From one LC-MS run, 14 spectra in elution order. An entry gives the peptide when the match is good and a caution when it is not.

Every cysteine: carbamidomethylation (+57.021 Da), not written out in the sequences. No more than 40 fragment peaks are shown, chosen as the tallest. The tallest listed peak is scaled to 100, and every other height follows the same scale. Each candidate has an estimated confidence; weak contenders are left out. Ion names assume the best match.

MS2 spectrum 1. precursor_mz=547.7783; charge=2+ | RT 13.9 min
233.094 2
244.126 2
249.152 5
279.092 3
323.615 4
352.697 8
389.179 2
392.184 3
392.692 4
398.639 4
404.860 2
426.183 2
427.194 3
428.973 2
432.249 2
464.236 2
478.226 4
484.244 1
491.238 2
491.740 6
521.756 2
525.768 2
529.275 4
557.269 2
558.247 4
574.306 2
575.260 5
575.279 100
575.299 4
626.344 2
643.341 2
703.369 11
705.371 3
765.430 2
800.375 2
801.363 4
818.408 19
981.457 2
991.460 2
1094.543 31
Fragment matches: 478.226 = y4 | 575.279 = y5 +P | 703.369 = y6 +K | 818.408 = y7 +D | 981.457 = y8 +Y | 491.238 = y8++ | 392.184 = b3 +LYD | 557.269 = y5-H2O | 558.247 = y5-NH3 | 800.375 = y7-H2O | 801.363 = y7-NH3 | 1094.543 = precursor
Proposed peptide: LYDKPSTDR [99%]

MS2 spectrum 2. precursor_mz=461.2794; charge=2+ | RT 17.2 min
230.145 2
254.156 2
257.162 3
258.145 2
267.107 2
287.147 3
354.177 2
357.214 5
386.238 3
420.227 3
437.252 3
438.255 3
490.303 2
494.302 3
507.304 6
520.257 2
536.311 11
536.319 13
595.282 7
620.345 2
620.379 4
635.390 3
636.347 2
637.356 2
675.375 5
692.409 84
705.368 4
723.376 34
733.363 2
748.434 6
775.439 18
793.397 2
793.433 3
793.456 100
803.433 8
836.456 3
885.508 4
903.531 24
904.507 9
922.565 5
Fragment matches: 437.252 = y3 +YVR | 536.319 = y4 +V | 635.390 = y5 +V | 692.409 = y6 +G | 793.456 = y7 +T | 386.238 = b4 | 257.162 = y2-NH3 | 420.227 = y3-NH3 | 675.375 = y6-NH3 | 775.439 = y7-H2O | 258.145 = internal TGV | 357.214 = internal TGVV
Proposed peptide: KTGVVYVR [99%]

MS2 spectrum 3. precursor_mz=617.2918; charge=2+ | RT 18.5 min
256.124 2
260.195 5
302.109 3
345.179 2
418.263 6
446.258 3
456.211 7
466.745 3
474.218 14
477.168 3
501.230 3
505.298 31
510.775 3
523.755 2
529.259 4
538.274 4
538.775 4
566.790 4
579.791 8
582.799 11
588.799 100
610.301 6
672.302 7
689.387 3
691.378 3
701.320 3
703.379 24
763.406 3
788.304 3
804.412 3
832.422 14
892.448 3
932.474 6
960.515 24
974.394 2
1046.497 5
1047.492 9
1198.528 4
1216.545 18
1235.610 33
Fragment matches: 260.195 = y2 +LK | 446.258 = y4 +AD | 689.387 = y6 +DK | 804.412 = y7 +D | 932.474 = y8 +Q | 466.745 = y8++ | 1047.492 = y9 +D | 302.109 = b2 +WD | 974.394 = b8
Proposed peptide: WDQDDKADLK [90%]

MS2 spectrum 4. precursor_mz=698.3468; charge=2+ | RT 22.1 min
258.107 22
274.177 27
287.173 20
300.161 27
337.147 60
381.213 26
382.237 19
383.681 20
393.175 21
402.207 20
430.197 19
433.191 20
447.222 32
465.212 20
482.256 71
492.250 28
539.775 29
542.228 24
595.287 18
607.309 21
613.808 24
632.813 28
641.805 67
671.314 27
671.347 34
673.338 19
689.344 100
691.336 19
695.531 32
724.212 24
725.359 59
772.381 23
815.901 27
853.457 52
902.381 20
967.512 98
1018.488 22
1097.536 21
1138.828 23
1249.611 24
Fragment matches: 381.213 = y3 +YAK | 482.256 = y4 +T | 725.359 = y6 +GW | 853.457 = y7 +K | 967.512 = y8 +N | 641.805 = y11++ +GEE | 300.161 = b3 +IGE | 671.347 = b6 +ENK | 539.775 = y9-H2O++ | 632.813 = y11-H2O++ | 689.344 = precursor-H2O++
Proposed peptide: IGEENKGWTYAK [99%]

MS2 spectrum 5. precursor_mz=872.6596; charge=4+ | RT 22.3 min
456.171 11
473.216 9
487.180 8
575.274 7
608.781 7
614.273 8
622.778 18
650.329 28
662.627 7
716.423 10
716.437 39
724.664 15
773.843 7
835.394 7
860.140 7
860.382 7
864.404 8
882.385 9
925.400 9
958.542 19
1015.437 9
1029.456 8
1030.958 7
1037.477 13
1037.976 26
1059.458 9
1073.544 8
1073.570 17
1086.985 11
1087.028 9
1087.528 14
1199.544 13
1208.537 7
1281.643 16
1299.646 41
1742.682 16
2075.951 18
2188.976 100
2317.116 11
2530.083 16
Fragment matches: 716.437 = y7 | 958.542 = y9 +NQ | 1073.570 = y10 +D | 1299.646 = y12 +PE | 650.329 = y12++ | 1087.028 = y20++ | 487.180 = b5 | 473.216 = b10++ | 1059.458 = b11 +N | 622.778 = b13++ +NA | 1037.976 = b21++ | 2188.976 = b22 +N | 2530.083 = b25 +PED | 1015.437 = b30+++ | 1281.643 = y12-H2O | 835.394 = y16-NH3++ | 614.273 = b13-NH3++ | 1029.456 = b21-NH3++ | 1199.544 = b24-NH3++ | 456.171 = internal NPED | 1087.528 = y20++ isotope
Proposed peptide: DGEGQKTAGTNNAANTDRTTANPEDNQSNAILAK [90%]

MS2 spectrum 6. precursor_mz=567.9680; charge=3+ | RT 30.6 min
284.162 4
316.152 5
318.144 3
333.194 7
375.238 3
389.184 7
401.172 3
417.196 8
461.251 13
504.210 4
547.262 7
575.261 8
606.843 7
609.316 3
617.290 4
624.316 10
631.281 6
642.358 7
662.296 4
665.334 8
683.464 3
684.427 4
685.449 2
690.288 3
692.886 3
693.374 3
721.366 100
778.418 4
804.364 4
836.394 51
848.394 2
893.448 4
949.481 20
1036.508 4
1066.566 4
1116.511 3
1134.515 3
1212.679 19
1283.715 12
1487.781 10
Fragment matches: 683.464 = y6 | 1212.679 = y11 | 606.843 = y11++ | 1283.715 = y12 +A | 642.358 = y12++ | 692.886 = y13++ +T | 401.172 = b4-H2O
Proposed peptide: TDTTAPMTEALRPVAK [90%]

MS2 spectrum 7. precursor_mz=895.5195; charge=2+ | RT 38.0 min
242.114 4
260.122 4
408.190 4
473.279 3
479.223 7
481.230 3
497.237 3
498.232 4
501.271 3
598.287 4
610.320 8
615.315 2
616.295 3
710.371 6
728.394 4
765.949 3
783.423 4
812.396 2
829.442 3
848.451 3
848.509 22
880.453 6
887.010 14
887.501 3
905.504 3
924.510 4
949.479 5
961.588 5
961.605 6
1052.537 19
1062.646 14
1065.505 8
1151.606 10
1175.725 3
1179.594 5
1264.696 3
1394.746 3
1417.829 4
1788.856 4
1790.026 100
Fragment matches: 848.509 = y7 | 961.588 = y8 +L | 1062.646 = y9 +T | 1175.725 = y10 +I | 1417.829 = y12 +QN | 765.949 = y13++ +L | 260.122 = b3 +STA | 501.271 = b5 +LQ | 615.315 = b6 +N | 728.394 = b7 +I | 829.442 = b8 +T | 242.114 = b3-H2O | 598.287 = b6-NH3 | 710.371 = b7-H2O | 924.510 = b9-H2O | 887.010 = precursor-NH3++ | 1790.026 = precursor
Proposed peptide: STALQNITLPHQLVVR [90%]

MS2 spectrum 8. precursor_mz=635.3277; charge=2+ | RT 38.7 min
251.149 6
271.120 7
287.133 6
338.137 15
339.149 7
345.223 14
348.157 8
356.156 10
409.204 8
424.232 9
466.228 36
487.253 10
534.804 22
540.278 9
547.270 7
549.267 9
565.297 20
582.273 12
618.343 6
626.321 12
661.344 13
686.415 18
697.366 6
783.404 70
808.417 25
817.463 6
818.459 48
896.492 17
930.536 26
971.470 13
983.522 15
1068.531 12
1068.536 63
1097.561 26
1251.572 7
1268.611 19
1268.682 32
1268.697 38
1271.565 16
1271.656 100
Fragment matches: 409.204 = y3 +FDK | 466.228 = y4 +G | 565.297 = y5 +V | 783.404 = y7 +FA | 896.492 = y8 +L | 983.522 = y9 +S | 1097.561 = y10 +N | 287.133 = b3 +TAN | 487.253 = b5 +SL | 540.278 = y10-H2O++ | 356.156 = b4-H2O | 626.321 = precursor-H2O++
Proposed peptide: TANSLFAVGFDK [99%]
Likely co-fragmented peptide: AEHLMLLDLGR (2+, m/z 634.34): 345.223 = y3 | 582.273 = b5 | 686.415 = y6 | 817.463 = y7

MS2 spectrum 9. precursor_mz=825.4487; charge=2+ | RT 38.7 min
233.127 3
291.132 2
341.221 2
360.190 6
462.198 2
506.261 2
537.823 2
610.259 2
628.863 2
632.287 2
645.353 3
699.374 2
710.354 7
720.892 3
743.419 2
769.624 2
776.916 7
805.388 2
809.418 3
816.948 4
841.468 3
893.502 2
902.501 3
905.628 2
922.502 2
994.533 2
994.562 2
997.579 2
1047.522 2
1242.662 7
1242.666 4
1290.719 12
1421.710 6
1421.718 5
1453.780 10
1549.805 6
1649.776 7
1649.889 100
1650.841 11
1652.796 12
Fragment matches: 710.354 = y7 | 809.418 = y8 +V | 922.502 = y9 +L | 1290.719 = y13 | 1453.780 = y14 +Y | 360.190 = b3 +VPY | 841.468 = b8 | 997.579 = b10 +VG | 816.948 = precursor-NH3++ | 1649.889 = precursor
Proposed peptide: VPYPTVALVGYTNAGK [90%]

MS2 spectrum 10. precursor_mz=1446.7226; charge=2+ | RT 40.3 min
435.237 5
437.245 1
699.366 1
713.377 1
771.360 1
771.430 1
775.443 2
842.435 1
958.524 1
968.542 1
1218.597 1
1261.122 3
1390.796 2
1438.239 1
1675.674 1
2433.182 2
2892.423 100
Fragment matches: 435.237 = y3 +PYR | 2433.182 = y23 | 771.430 = b8 | 2892.423 = precursor
Proposed peptide: TATVSPITSGAPEAPEANVSLSDYVPYR [60%]

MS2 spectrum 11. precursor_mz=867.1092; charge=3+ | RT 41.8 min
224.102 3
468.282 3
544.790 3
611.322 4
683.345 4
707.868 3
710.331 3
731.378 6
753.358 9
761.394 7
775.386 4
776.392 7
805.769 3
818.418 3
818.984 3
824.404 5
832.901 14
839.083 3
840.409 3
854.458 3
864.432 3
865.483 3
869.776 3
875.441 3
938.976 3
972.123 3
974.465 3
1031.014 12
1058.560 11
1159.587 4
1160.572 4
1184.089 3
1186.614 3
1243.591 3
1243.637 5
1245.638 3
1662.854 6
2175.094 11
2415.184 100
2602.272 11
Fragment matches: 753.358 = y6 | 974.465 = y17++ | 1031.014 = y18++ +L | 1159.587 = y21++ +GSL | 2415.184 = y22 +P | 1243.637 = y23++ +A | 468.282 = internal PGSLL
Proposed peptide: LAPGSLLLLHGM(+15.99)ADDNVIFENSTR [90%]

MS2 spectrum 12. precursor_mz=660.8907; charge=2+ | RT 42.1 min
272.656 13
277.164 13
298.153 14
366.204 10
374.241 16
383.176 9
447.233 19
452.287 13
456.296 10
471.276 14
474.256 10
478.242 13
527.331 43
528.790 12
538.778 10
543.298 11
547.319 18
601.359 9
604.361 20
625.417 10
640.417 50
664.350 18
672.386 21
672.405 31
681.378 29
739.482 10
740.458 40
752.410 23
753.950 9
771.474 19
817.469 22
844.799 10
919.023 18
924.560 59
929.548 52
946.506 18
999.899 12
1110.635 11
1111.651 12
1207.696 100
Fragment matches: 456.296 = y4 | 527.331 = y5 +A | 640.417 = y6 +L | 739.482 = y7 +V | 924.560 = y9 +GQ | 1110.635 = y10 +W | 1207.696 = y11 +P | 604.361 = y11++ | 681.378 = b6 | 547.319 = y10-NH3++ | 664.350 = b6-NH3
Proposed peptide: LPWGQVLAPAIR [99%]
Likely co-fragmented peptide: FTTGAVGHALVASVAQVNLK (3+, m/z 661.70): 374.241 = y3 | 672.405 = y6 | 771.474 = y7 | 929.548 = y9

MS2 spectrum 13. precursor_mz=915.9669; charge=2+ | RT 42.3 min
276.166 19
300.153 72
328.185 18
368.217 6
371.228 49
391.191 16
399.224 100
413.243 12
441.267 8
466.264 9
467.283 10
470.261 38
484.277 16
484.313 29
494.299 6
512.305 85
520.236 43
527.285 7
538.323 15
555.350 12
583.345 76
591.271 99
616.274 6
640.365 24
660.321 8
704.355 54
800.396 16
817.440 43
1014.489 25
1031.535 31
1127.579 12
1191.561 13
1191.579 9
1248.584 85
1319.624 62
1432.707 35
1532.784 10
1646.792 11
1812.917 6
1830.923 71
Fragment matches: 276.166 = y2 +TR | 391.191 = y3 +D | 520.236 = y4 +E | 591.271 = y5 +A | 704.355 = y6 +L | 817.440 = y7 +L | 1031.535 = y9 +DV | 1191.561 = y10 +C | 1248.584 = y11 +G | 1319.624 = y12 +A | 660.321 = y12++ | 1432.707 = y13 +L | 1646.792 = y15 +DV | 300.153 = b3 +ALD | 399.224 = b4 +V | 512.305 = b5 +L | 583.345 = b6 +A | 640.365 = b7 +G | 800.396 = b8 +C | 1014.489 = b10 +DV | 1127.579 = b11 +L | 494.299 = b5-H2O | 371.228 = a4 | 484.313 = a5 | 555.350 = a6 | 1830.923 = precursor | 328.185 = internal LDV | 441.267 = internal LDVL
Proposed peptide: ALDVLAGCDVLLAEDTR [99%]

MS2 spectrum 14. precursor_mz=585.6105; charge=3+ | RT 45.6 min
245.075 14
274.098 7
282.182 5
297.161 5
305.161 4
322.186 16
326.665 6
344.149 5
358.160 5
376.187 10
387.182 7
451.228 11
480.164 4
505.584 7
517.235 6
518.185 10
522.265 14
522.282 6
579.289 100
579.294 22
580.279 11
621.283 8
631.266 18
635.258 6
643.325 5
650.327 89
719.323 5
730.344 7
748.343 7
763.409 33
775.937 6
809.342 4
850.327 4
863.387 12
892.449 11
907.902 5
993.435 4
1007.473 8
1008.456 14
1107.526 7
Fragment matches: 322.186 = y2 +FR | 451.228 = y3 +E | 522.265 = y4 +A | 579.289 = y5 +G | 650.327 = y6 +A | 763.409 = y7 +L | 892.449 = y8 +E | 1007.473 = y9 +D | 274.098 = b3 +GSE | 387.182 = b4 +I | 748.343 = b7 +DFV | 863.387 = b8 +D | 305.161 = y2-NH3 | 631.266 = b6-H2O | 730.344 = b7-H2O | 245.075 = internal DE | 358.160 = internal EID | 376.187 = internal IDF
Proposed peptide: GSEIDFVDELAGAEFR [99%]

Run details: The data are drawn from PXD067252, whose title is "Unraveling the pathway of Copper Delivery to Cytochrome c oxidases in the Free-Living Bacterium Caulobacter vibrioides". The specimen is from Caulobacter vibrioides NA1000. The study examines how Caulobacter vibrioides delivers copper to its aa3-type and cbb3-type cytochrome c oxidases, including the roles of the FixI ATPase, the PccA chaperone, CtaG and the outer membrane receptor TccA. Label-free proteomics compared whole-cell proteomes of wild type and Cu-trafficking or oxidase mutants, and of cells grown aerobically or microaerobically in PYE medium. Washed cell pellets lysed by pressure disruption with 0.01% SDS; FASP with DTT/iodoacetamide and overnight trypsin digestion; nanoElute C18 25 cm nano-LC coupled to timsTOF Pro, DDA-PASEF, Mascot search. Experimental condition: strain: NA1000; material: whole cells. The proteins had been digested by trypsin. The spectra were recorded on timsTOF Pro.